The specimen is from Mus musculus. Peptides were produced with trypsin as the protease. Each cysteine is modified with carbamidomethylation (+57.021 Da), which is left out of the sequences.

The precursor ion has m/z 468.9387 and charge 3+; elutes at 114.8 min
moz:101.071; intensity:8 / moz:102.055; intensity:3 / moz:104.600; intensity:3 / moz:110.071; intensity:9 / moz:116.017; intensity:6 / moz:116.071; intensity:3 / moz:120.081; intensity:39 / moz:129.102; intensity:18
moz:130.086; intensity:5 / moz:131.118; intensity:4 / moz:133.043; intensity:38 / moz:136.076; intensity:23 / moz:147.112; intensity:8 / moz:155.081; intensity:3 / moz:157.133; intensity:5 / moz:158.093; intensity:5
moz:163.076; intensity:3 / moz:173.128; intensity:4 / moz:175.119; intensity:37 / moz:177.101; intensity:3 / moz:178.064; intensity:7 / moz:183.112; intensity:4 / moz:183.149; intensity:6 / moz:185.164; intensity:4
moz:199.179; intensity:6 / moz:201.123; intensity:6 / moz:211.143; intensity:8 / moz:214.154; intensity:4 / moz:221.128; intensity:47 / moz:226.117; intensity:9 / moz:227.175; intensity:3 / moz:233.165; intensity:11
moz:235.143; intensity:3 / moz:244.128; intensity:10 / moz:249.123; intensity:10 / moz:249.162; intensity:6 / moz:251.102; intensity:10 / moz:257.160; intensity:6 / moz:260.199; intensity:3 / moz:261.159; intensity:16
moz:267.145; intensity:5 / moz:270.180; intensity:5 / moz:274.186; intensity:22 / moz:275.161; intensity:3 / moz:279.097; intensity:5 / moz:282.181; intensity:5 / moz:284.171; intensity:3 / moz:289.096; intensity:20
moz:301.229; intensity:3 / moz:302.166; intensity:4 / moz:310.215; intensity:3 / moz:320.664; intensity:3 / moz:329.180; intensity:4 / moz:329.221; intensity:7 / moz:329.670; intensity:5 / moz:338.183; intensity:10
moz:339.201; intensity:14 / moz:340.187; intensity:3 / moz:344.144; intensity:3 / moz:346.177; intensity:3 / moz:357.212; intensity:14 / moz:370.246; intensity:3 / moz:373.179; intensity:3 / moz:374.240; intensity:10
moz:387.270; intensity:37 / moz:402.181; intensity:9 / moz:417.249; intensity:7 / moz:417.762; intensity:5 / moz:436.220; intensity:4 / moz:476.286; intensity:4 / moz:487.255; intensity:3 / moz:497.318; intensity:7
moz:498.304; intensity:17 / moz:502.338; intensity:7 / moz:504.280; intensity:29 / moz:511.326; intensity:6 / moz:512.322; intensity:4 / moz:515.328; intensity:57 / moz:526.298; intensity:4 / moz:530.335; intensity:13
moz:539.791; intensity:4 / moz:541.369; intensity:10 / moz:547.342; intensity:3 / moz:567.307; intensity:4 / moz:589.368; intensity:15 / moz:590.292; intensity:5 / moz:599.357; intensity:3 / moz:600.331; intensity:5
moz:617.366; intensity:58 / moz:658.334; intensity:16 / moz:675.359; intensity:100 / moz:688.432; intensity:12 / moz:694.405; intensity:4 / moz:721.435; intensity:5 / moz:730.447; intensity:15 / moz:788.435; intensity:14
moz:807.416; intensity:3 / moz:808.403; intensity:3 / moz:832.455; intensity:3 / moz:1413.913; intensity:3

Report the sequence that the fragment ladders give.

The precursor at m/z 468.9387 with charge 3+ has a neutral mass of 1403.794 Da.

Starting from water plus a proton (19.018), the y series reads from the C-terminus:
y1 175.119: +156.101 = R
y2 274.186: +99.067 = V
y3 387.270: +113.084 = L/I
y4 515.328: +128.058 = Q
y5 675.359: +160.031 = C(+57.02)
y6 788.435: +113.076 = L/I
Between the last y ion and the whole peptide (MH+): 616.37 = a gap, not read here

The b series is read from the N-terminus and starts from a proton (1.007):
b2 244.128: +243.121 = possibly D + K, or G + W, or R + S (order not shown)
b3 357.212: +113.084 = L/I
b4 504.280: +147.068 = F
b5 617.366: +113.086 = L/I
b6 730.447: +113.081 = L/I

From these steps alone: <243.121>LFLLCQLVR. L stands for leucine or isoleucine, which have the same mass.

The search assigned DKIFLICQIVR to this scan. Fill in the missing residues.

243.121: DK, 243.122 by calculation
The whole peptide comes to 1403.796 Da, against 1403.794 measured.

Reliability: firm, 98%
Fragment annotation: 101.071 = imm(Q), 120.081 = imm(F), 133.043 = imm(C(cam)), 158.093 = y_1-NH3, 175.119 = y_1, 199.179 = int LI-CO, 226.117 = b_2-H2O, 227.175 = int LI, 233.165 = int IF-CO, 244.128 = b_2, 257.160 = y_2-NH3, 261.159 = int IF, 274.186 = y_2, 289.096 = int CQ, 329.221 = a_3, 329.670 = y_5-NH3 2+, 338.183 = y_5 2+, 339.201 = b_3-H2O, 340.187 = b_3-NH3, 357.212 = b_3, 370.246 = y_3-NH3, 374.240 = int IFL, 387.270 = y_3, 402.181 = int ICQ, 476.286 = a_4, 487.255 = b_4-NH3, 497.318 = y_4-H2O, 498.304 = y_4-NH3, 502.338 = int KIFL, 504.280 = b_4, 515.328 = y_4, 589.368 = a_5, 599.357 = b_5-H2O, 600.331 = b_5-NH3, 617.366 = b_5, 658.334 = y_5-NH3, 675.359 = y_5, 730.447 = b_6, 788.435 = y_6